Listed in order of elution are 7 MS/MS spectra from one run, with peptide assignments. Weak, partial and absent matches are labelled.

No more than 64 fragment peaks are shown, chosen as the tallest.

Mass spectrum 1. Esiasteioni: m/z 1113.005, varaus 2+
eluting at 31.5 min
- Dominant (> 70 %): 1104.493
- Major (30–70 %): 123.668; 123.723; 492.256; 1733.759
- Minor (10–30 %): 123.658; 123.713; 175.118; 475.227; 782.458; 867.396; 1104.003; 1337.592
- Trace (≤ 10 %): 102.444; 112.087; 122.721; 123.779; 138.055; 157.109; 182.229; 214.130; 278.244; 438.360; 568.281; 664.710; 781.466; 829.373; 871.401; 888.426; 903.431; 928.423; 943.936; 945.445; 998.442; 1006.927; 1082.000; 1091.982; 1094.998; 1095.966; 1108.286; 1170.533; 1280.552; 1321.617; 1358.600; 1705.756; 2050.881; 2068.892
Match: RGP(+15.99)P(+15.99)GAP(+15.99)GEMGPQGPP(+15.99)GEP(+15.99)GFR
Estimated probability: 35%
Matched peaks: precursor-NH3++ (1104.493) | y4 (492.256) | b18 (1733.759) | y1 (175.118) | y4-NH3 (475.227) | precursor-H2O++ (1104.003) | b9 (867.396) | b14 (1337.592) | y1-H2O (157.109) | y21 (2068.892) | b6 (568.281) | y9 (945.445) | y13 (1358.600) | y8 (888.426) | a18 (1705.756) | b10 (998.442) | y8-NH3 (871.401) | b21 (2050.881) | y16++ (829.373) | b13 (1280.552) | imm(R-NH3) (112.087) | y9-NH3 (928.423) | y11 (1170.533) | b2 (214.130)

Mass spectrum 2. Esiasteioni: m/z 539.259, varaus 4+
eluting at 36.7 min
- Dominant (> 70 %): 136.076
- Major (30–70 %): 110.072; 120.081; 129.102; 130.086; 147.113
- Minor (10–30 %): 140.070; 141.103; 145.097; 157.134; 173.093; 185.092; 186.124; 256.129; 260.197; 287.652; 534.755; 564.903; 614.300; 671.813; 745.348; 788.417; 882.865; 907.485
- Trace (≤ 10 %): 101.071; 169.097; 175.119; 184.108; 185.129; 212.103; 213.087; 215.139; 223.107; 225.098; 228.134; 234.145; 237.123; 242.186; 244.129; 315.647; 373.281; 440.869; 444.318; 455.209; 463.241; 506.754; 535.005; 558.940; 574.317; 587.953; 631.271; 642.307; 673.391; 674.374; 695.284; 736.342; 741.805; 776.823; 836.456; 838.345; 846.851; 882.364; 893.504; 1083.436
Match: QTYSK(+57.02)FDTNSHNDDALLK
Estimated probability: 85%
Molecular formula: C92H140N26O34 | Intensity explained: 65%
Matched peaks: imm(Y) (136.076) | y1 (147.113) | y1-H2O (129.102) | imm(F) (120.081) | y1-NH3 (130.086) | imm(H) (110.072) | y2 (260.197) | y7 (788.417) | b15-NH3++ (882.865) | y11++ (614.300) | y13++ (745.348) | AL-CO internal (157.134) | y12++ (671.813) | precursor-H2O++++ (534.755) | b14-H2O++ (846.851) | y4 (444.318) | b15-H2O++ (882.364) | precursor-NH3++++ (535.005) | a1 (101.071) | y15+++ (587.953) | y6 (674.374) | y8++ (463.241) | y16+++ (642.307) | b2-H2O (212.103) | SH internal (225.098) | y14+++ (558.940) | y3 (373.281) | b2-NH3 (213.087) | b7-H2O++ (455.209) | y13-H2O++ (736.342) | y9++ (506.754) | y2-H2O (242.186) | AL internal (185.129)

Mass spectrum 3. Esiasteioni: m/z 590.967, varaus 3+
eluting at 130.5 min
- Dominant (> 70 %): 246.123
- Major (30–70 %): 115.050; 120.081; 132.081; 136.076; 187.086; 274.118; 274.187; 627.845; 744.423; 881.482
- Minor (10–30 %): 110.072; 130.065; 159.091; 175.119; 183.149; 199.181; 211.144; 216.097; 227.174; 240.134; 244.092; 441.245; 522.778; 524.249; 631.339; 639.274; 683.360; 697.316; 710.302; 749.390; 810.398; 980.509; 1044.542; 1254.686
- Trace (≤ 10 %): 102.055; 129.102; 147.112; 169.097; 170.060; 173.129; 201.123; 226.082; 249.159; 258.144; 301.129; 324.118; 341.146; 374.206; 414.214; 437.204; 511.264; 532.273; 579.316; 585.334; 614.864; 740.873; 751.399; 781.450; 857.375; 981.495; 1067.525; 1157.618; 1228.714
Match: SWNEPLYHLVT(+27.99)EVR
Estimated probability: 85%
Molecular formula: C81H119N21O24 | Intensity explained: 62%
Matched peaks: a2 (246.123) | y10++ (627.845) | b2 (274.118) | imm(Y) (136.076) | y7 (881.482) | y2 (274.187) | y6 (744.423) | imm(H) (110.072) | PL internal (211.144) | y5 (631.339) | y8 (1044.542) | y1 (175.119) | PL-CO internal (183.149) | imm(W) (159.091) | y7++ (441.245) | NE internal (244.092) | y8++ (522.778) | y10 (1254.686) | y11-H2O++ (683.360) | NE-CO internal (216.097) | y12++ (749.390) | NEP internal (341.146) | WN internal (301.129) | imm(E) (102.055) | NE-H2O internal (226.082) | y12-NH3++ (740.873) | y9++ (579.316) | LYH internal (414.214) | PLY internal (374.206) | y4 (532.273) | PLYH internal (511.264)

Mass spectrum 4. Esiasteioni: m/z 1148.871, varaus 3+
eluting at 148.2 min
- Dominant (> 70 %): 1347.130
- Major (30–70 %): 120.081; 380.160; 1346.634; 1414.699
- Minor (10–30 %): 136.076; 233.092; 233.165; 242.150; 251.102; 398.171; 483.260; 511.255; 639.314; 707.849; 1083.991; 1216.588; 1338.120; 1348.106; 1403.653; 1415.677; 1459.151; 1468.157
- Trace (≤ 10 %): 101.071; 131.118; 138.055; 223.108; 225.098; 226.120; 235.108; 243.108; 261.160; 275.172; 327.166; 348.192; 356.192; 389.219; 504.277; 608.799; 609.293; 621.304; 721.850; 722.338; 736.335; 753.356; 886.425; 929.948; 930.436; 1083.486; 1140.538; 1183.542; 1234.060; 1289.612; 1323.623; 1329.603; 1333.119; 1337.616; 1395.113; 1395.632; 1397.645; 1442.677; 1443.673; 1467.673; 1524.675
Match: YSFLQNPQTSLC(+57.02)FSES(+27.99)IPTPSNREETQQK
Estimated probability: 75%
Other candidates: YSFLQNPQTSLC(+57.02)FS(+27.99)ESIPTPSNREETQQK - 10%
Matched peaks for the leading candidate: y23++ 13C (1347.130) | imm(F) (120.081) | b3-H2O (380.160) | y23++ (1346.634) | y12 (1414.699) | y12++ (707.849) | b3 (398.171) | y24++ (1403.653) | y23-NH3++ (1338.120) | LQ internal (242.150) | imm(Y) (136.076) | y10 (1216.588) | a4 (483.260) | y25-NH3++ (1459.151) | FL-CO internal (233.165) | b4 (511.255) | b2 (251.102) | y18++ 13C (1083.991) | b5 (639.314) | b2-H2O (233.092) | imm(Q) (101.071) | y10++ (608.799) | SFL internal (348.192) | y21++ (1234.060) | b6 (753.356) | FLQ internal (389.219) | b6-NH3 (736.335) | QN internal (243.108) | y4 (504.277) | LQN internal (356.192) | SF internal (235.108) | y20++ (1183.542) | FL internal (261.160) | y18++ (1083.486) | y15++ (886.425) | PQ internal (226.120) | y25++ (1467.673) | a2 (223.108) | b23-H2O++ (1333.119) | PQT internal (327.166) | y2 (275.172) | b5-H2O (621.304) | y23-H2O++ (1337.616) | y12-NH3 (1397.645) | y16++ (929.948)

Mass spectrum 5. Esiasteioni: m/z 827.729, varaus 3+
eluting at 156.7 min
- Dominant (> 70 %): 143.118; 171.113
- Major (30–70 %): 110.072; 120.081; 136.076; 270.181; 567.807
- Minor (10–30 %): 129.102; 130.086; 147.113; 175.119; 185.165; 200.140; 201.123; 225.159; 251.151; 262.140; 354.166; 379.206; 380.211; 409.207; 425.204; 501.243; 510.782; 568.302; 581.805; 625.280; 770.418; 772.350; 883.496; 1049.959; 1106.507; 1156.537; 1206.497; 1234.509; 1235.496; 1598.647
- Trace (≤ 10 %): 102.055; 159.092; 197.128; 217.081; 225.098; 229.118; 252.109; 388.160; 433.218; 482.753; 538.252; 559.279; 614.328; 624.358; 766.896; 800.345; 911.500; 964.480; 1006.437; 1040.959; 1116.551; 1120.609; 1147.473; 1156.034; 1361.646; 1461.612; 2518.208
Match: AVVLSHYIHNLSS(+27.99)EMFSEFDK
Estimated probability: 75%
Other candidates: AVVLSHYIHNLS(+27.99)SEMFSEFDK - 10%
Matched peaks for the leading candidate: a2 (143.118) | b2 (171.113) | imm(H) (110.072) | imm(F) (120.081) | b3 (270.181) | b10++ (567.807) | imm(Y) (136.076) | y1 (147.113) | y1-H2O (129.102) | y2 (262.140) | y10 (1234.509) | b9++ (510.782) | y5 (625.280) | y3 (409.207) | y1-NH3 (130.086) | b7 (770.418) | LS internal (201.123) | IH internal (251.151) | LSHY internal (501.243) | y19++ 13C (1156.537) | y6 (772.350) | b8 (883.496) | y17++ (1049.959) | y18++ (1106.507) | b11++ (624.358) | SHY internal (388.160) | SH internal (225.098) | imm(E) (102.055) | y9 (1147.473) | y12 (1461.612) | SE internal (217.081) | HN internal (252.109) | y19++ (1156.034) | y16++ (1006.437) | y17-H2O++ (1040.959) | y4 (538.252)

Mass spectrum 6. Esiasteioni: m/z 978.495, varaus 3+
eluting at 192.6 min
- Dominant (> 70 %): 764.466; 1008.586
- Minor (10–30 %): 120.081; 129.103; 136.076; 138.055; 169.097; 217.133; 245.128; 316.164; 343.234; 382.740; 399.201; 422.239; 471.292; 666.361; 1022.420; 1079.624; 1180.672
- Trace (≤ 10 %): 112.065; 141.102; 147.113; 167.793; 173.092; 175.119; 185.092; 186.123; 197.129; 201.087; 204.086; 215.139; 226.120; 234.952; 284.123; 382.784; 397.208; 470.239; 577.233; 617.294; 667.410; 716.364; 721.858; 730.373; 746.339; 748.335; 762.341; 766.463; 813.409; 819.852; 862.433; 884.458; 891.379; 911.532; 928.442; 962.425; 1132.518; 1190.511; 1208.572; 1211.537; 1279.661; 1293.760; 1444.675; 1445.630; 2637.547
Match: GKN(+0.98)GGPAYEM(+15.99)PAFTAELTAPFPPVGAPVK selected as M+2
Estimated probability: 90%
Molecular formula: C135H203N31O40S | Intensity explained: 75%
Matched peaks: y10 (1008.586) | y8 (764.466) | y12 (1180.672) | y11 (1079.624) | y8++ (382.740) | imm(Y) (136.076) | imm(F) (120.081) | b2-NH3 (169.097) | y3 (343.234) | y1-H2O (129.103) | b10 (1022.420) | PAF internal (316.164) | PF-CO internal (217.133) | PF internal (245.128) | y5 (471.292) | PPVGA internal (422.239) | y1 (147.113) | PAFTAE internal (617.294) | b2 (186.123) | y9 (911.532) | PV internal (197.129) | TA internal (173.092) | b16++ (819.852) | LT internal (215.139) | AE internal (201.087) | b12 (1190.511) | b8 (746.339) | y7 (667.410) | b3-NH3 (284.123) | y13 (1293.760) | GPA internal (226.120)

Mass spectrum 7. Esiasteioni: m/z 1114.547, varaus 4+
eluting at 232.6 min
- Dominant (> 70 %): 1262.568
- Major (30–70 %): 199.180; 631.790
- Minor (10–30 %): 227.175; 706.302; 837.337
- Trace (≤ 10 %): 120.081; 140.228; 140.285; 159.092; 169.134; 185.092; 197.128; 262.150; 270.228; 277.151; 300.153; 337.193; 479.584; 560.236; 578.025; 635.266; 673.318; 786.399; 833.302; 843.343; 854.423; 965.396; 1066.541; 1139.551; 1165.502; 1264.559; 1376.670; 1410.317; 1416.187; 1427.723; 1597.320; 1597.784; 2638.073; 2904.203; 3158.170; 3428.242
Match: LLEGMELIVSQVHPETKEN(+0.98)EIYPVWSGLPSLQMADEESR
Estimated probability: 65%
Other candidates: LLEGMELIVSQ(+0.98)VHPETKENEIYPVWSGLPSLQMADEESR - 15%
Matched peaks for the leading candidate: y11 (1262.568) | y11++ (631.790) | a2 (199.180) | b2 (227.175) | y6 (706.302) | y7 (837.337) | imm(W) (159.092) | y10 (1165.502) | b6 (673.318) | y8 (965.396) | PV internal (197.128) | y2 (262.150) | y5 (635.266) | b7 (786.399) | b28++ (1597.320) | b20++ (1139.551) | PV-CO internal (169.134) | y37+++ (1410.317) | LEG internal (300.153) | b19-NH3++ (1066.541) | PS internal (185.092)

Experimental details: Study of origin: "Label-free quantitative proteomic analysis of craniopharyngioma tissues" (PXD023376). In terms of species, the sample is from Homo sapiens. Label-free proteomic comparison of the two craniopharyngioma subtypes, adamantinomatous (ACP) and papillary (PCP), using frozen tumor tissue. Six ACP and six PCP tumors were each analysed by single-run LC-MS/MS to find subtype-associated protein changes. Recorded for this sample: material: tumor tissue; clinical group: adamantinomatous craniopharyngioma. Digestion protease: trypsin. Note that the data were acquired on Q Exactive Plus with HCD fragmentation.